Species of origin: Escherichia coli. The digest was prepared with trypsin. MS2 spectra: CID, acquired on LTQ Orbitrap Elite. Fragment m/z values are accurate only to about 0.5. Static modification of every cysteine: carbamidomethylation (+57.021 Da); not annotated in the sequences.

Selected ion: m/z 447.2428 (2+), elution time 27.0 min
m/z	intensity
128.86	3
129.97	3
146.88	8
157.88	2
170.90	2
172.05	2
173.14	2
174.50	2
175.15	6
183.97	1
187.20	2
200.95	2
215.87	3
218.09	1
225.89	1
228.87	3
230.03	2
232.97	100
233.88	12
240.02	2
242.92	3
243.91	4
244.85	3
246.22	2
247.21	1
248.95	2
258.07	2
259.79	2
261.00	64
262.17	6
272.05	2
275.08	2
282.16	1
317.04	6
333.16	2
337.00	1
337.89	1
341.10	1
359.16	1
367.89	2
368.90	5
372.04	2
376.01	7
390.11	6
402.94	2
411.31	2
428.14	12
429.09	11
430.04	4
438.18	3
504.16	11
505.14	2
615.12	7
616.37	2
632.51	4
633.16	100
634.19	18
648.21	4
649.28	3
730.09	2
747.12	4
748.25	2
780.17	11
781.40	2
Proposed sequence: LFEQTQK
Est. probability: 99%
Modifications: none | Calculated monoisotopic mass: 892.4654 Da | Precursor error: +6.3 ppm | Bond coverage: 6 of 6 | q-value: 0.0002 | From protein: Lipopolysaccharide core heptose(II) kinase WaaY (waaY, P27240) | Species: Escherichia coli | Stretches of unproven order: none
Ion assignments:
mz,ion
146.88,y1
232.97,a2
242.92,b2-18
258.07,y2-17
261.00,b2
275.08,y2
317.04,y5^2+
376.01,y3
390.11,b3
438.18,p-18^2+
504.16,y4
505.14,y4 M+1
615.12,y5-18
633.16,y5
634.19,y5 M+1
747.12,b6
748.25,b6 M+1
780.17,y6